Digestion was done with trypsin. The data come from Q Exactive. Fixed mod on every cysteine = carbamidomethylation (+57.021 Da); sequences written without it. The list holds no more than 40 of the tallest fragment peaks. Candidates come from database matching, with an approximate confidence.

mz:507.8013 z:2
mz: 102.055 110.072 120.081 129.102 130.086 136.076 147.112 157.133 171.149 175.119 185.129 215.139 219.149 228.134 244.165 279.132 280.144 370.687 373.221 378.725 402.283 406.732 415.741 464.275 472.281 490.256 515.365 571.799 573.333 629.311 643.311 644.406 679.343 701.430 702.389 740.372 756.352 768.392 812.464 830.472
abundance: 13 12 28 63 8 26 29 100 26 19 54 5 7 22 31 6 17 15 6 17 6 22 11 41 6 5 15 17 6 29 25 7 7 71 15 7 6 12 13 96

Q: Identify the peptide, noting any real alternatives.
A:
  ALEGEIVRK, high, 99%

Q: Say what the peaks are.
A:
102.055  imm. E
129.102  y1-H2O
130.086  y1-NH3
147.112  y1
157.133  a2
185.129  b2
402.283  y3
406.732  y7-H2O^2
415.741  y7^2
472.281  y8^2
515.365  y4
644.406  y5
701.430  y6
812.464  y7-H2O
830.472  y7

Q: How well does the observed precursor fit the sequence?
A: Error in ppm: +1.1 (calculated m/z 507.8007).

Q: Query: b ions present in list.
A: b2.

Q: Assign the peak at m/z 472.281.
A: At m/z 472.281: y8^2, corresponding to the last 8 residues (LEGEIVRK), charge 2+.